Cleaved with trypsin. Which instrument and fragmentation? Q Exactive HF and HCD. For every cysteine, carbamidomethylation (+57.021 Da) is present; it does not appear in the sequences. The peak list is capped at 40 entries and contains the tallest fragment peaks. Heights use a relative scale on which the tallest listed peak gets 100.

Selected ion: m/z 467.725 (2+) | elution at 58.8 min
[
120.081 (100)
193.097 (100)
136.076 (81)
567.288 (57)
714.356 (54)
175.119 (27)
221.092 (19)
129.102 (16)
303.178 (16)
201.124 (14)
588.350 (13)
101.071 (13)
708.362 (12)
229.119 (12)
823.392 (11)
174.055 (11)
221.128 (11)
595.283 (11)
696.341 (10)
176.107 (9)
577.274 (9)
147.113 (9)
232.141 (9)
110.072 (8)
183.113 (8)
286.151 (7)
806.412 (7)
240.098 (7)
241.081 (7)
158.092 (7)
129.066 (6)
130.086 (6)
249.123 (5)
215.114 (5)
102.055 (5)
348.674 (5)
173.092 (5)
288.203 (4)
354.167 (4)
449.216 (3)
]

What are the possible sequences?
GYFTYAGR
Posterior probability: 0.99

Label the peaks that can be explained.
y(1) 175.119
y(2) 232.141
y(3) 303.178
y(5) 567.288
y(6) 714.356
b(2) 221.092
y(1)-NH3 158.092
y(2)-NH3 215.114
y(3)-NH3 286.151
y(4)-NH3 449.216
y(6)-H2O 696.341
y(6)-H2O²⁺ 348.674
a(2) 193.097
internal AG-CO 101.071
internal AG 129.066
internal FT-CO 221.128
internal FT 249.123
F immonium 120.081
Y immonium 136.076

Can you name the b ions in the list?
b2.

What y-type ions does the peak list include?
y1, y2, y3, y5 and y6.

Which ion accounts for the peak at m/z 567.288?
For m/z 567.288, the assignment is y(5): the last 5 residues (TYAGR), charge 1+.